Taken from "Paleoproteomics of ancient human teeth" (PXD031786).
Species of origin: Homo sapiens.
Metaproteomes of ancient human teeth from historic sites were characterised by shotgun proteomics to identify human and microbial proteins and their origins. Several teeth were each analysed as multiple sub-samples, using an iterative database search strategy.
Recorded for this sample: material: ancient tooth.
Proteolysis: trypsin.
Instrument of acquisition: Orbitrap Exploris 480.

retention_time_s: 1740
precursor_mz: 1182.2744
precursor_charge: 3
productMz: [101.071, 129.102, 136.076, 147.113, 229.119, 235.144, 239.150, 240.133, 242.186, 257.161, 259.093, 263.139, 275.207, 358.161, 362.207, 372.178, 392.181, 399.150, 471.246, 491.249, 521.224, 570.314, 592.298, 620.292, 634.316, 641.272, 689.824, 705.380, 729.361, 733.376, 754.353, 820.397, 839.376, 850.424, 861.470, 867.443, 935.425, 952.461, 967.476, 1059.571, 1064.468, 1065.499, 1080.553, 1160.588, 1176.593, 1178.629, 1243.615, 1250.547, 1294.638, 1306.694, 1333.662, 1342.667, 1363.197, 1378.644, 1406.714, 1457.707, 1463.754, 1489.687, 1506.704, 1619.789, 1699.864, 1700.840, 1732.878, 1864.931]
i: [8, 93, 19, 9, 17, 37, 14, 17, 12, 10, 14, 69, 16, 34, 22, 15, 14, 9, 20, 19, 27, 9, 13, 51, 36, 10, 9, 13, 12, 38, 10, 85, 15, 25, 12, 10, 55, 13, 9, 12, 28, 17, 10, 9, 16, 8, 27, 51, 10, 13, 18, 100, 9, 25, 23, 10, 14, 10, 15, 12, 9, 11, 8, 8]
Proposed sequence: VYVEELKPTPEGDLEILLQKWEN(deam)GEC(cam)AQKK [0.90]
Formula: C158H250N38O52S
Calculated mass: 3543.7807 Da
Precursor error: +5.8 ppm
Explained intensity: 74%
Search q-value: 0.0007
Species: Bos taurus
Order taken from the database: V1-Y2, P8-T9, P10-D13, L14-E15, G24-Q28
Fragment ions: 101.071: Imm-Q, 129.102: y1-H2O, 136.076: Imm-Y, 147.113: y1, 229.119: internal-VE, 235.144: a2, 242.186: internal-LK, 257.161: internal-QK, 259.093: internal-EE, 263.139: b2, 275.207: y2, 358.161: internal-VEE, 362.207: b3, 372.178: internal-EEL, 392.181: internal-YVE, 399.150: internal-PEGD, 471.246: internal-VEEL, 491.249: b4, 521.224: internal-YVEE, 592.298: a5, 620.292: b5, 689.824: y11(2+), 705.380: a6, 729.361: b13(2+), 733.376: b6, 820.397: y7, 850.424: b15(2+), 861.470: b7, 935.425: y8, 1059.571: b9, 1064.468: y9, 1176.593: precursor-NH3(3+), 1243.615: y21(2+), 1250.547: y10, 1333.662: y23-H2O(2+), 1363.197: b23(2+), 1378.644: y11, 1406.714: y24(2+), 1457.707: b13, 1506.704: y12, 1619.789: y13, 1732.878: y14